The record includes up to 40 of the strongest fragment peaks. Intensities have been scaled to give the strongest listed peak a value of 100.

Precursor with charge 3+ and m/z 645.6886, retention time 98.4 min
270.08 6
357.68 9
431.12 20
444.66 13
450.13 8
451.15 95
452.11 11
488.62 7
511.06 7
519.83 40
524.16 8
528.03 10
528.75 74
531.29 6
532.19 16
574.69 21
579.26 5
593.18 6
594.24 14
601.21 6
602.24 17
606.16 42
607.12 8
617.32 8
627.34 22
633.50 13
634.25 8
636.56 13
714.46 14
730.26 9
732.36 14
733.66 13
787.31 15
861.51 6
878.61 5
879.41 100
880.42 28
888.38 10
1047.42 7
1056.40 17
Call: [TMTpro]-LNISFPATGC[Trioxidation]QK[TMTpro] 0.85
Theoretical neutral mass: 1934.0428 Da | Error: +0.6 ppm | Bond coverage: 9 of 11 | Species: Homo sapiens | Neutral mass: 1934.044 Da | Stretches of unproven order: L1-N2, I3-S4
Peak assignments:
451.15 y1
579.26 y2
730.26 y3
787.31 y4
888.38 y5
444.66 y5^2
1056.40 y7
528.75 y7^2
602.24 y8^2
532.19 b2
732.36 b4
879.41 b5
488.62 b6^2
1047.42 b7
524.16 b7^2
574.69 b8^2
519.83 y7-18^2
593.18 y8-18^2
627.34 b3-18
861.51 b5-18
594.24 b9-18^2
617.32 a3
452.11 y1 M+1
880.42 b5 M+1

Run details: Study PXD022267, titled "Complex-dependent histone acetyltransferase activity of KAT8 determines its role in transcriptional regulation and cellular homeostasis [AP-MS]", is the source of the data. Biological source: Homo sapiens. The enzyme used for digestion was trypsin. Instrument: Orbitrap Fusion Lumos; fragmentation: CID. Fragments were measured at unit resolution, so match them within 0.5 m/z.